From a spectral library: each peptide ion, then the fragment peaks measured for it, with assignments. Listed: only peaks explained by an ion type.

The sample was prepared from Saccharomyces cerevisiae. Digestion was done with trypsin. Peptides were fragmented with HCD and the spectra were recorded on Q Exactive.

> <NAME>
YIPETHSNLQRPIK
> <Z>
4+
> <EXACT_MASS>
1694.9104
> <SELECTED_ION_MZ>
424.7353
Peak,ProductMz,Relative intensity,annotation
1,129.102,15,y1-H2O
2,130.086,9,y1-NH3
3,136.075,100,immonium Y
4,147.112,9,y1
5,199.107,14,int PE-CO
6,221.103,2,int TH-H2O
7,225.097,5,int HS
8,227.102,10,int PE
9,239.113,12,int TH
10,249.159,50,a2
11,328.149,1,int PET
12,355.696,2,y12^4
13,355.948,2,y12^4 isotope
14,357.249,4,y3
15,473.926,11,y12^3
16,478.284,3,y8^2
17,513.350,3,y4
18,538.306,1,y9-NH3^2
19,546.816,9,y9^2
20,588.333,3,y10-H2O^2
21,597.339,6,y10^2
22,641.407,10,y5
23,652.855,2,y11-H2O^2
24,661.861,6,y11^2
25,662.361,7,y11^2 isotope
26,754.490,4,y6
27,868.536,4,y7
28,955.566,14,y8
END
How sure: very strong

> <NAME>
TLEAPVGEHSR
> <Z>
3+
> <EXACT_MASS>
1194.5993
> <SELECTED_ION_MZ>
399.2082
Peak,ProductMz,Relative intensity,annotation
1,169.097,3,int AP
2,173.092,13,int EA-CO
3,175.119,8,y1
4,183.076,3,int EA-H2O
5,187.144,100,a2
6,197.129,14,b2-H2O
7,201.087,3,int EA
8,215.139,20,b2
9,225.098,2,int HS
10,243.134,3,int LE
11,262.151,3,y2
12,267.109,3,int EH
13,293.141,3,y5^2
14,324.130,3,int GEH
15,326.171,2,b3-H2O
16,342.673,2,y6^2
17,391.201,30,y7^2
18,426.718,3,y8^2
19,528.252,3,y4
20,585.274,67,y5
21,684.342,32,y6
22,781.396,23,y7
END
How sure: very strong

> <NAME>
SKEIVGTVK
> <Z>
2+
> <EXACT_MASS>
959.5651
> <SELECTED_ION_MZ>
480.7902
Peak,ProductMz,Relative intensity,annotation
1,129.102,100,y1-H2O
2,130.086,17,y1-NH3
3,147.113,19,y1
4,198.124,3,b2-H2O
5,216.133,17,b2
6,240.134,4,int VGT-H2O
7,246.180,5,y2
8,258.145,5,int VGT
9,345.176,12,b3
10,347.228,6,y3
11,404.251,5,y4
12,503.319,7,y5
13,616.402,23,y6
14,727.433,5,y7-H2O
15,745.446,43,y7
END
How sure: very strong

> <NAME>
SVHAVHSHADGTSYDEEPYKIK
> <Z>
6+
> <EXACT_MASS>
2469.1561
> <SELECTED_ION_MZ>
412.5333
Peak,ProductMz,Relative intensity,annotation
1,129.102,33,y1-H2O
2,130.086,8,y1-NH3
3,136.075,100,immonium Y
4,147.112,12,y1
5,159.112,30,a2
6,181.108,2,int HA-CO
7,187.107,3,b2
8,209.102,10,int HA
9,217.081,25,int DE-CO
10,225.097,5,int HS
11,233.127,11,int PY-CO
12,237.133,3,int VH
13,245.076,21,int DE
14,260.196,9,y2
15,261.122,8,int PY
16,292.164,10,int YK
17,306.155,7,b3-H2O
18,308.170,5,int VHA
19,324.165,13,b3
20,324.706,10,y5^2
21,366.839,4,b11^3
22,380.222,8,y6-H2O^2
23,388.290,6,y3
24,389.216,9,int PYK
25,395.203,10,b4
26,444.743,6,y7-H2O^2
27,463.730,3,b9^2
28,494.269,5,b5
29,502.300,11,int PYKI
30,511.263,7,y8^2
31,521.245,5,b10^2
32,549.755,10,b11^2
33,551.353,8,y4
34,591.273,18,b12-H2O^2
35,634.788,3,b13-H2O^2
36,648.406,27,y5
37,777.445,3,y6
END
How sure: very strong

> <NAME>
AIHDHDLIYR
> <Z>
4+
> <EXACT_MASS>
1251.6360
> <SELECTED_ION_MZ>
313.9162
Peak,ProductMz,Relative intensity,annotation
1,136.075,29,immonium Y
2,157.133,30,a2
3,158.092,12,y1-NH3
4,175.118,41,y1
5,185.128,5,b2
6,225.097,2,int HD-CO
7,251.149,2,int IH
8,253.092,35,int HD
9,287.638,8,b5^2
10,304.176,2,b3-H2O
11,321.154,12,y2-NH3
12,322.186,5,b3
13,336.145,2,b6-H2O^2
14,338.181,100,y2
15,345.152,28,b6^2
16,366.175,5,int IHD
17,368.118,9,int DHD
18,401.694,3,b7^2
19,437.213,6,b4
20,451.264,7,y3
21,505.176,33,int HDHD
22,546.276,5,a5
23,564.347,2,y4
24,574.270,4,b5
25,689.297,21,b6
END
How sure: very strong